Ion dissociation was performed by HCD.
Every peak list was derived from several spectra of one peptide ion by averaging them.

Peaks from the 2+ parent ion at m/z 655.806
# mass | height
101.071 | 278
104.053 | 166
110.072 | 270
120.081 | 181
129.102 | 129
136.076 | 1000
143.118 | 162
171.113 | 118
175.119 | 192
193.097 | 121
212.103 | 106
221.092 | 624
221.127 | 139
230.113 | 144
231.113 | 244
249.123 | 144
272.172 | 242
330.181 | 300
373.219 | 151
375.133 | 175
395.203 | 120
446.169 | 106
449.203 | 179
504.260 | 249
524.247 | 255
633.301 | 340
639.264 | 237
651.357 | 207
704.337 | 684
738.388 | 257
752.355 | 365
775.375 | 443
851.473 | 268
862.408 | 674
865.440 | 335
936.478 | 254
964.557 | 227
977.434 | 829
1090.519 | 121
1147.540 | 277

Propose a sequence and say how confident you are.
MDQALLDEGYR, probability 0.99

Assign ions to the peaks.
175.119 y1 +R, 395.203 y3 +GY, 524.247 y4 +E, 752.355 y6 +LD, 865.440 y7 +L, 936.478 y8 +A, 375.133 b3 +MDQ, 446.169 b4 +A, 101.071 imm Q, 104.053 imm M, 136.076 imm Y

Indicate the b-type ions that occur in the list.
b3 and b4.

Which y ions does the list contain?
y1, y3, y4, y6, y7 and y8.